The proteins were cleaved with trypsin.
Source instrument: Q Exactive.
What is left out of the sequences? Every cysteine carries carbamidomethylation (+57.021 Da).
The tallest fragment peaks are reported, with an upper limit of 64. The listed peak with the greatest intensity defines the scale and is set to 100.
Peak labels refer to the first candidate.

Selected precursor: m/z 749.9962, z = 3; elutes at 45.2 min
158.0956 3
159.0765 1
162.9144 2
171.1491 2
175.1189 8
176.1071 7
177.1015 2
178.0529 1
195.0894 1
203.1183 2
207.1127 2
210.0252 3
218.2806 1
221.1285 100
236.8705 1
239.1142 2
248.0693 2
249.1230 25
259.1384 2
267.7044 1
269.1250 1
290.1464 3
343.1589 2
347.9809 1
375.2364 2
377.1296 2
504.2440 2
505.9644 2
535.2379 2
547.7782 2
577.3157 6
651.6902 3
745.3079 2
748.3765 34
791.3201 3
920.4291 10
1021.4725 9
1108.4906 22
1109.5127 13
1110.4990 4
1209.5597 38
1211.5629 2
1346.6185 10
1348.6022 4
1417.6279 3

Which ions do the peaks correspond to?
221.13 a2+; 1209.56 y12+; 748.38 y7+; 249.12 b2+; 1108.49 y11+; 920.43 y9+; 1346.62 y13+; 1021.47 y10+; 175.12 y1+; 577.32 y5+; 1417.63 y14+; 158.10 y1-NH3+; 239.11 internal HT; 375.24 y3+; 259.14 y2-NH3+; 248.07 internal SC; 159.08 internal SA

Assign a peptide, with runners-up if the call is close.
TFFSCTSAHTSTGDGNAMVTR
Chance of being right: 99%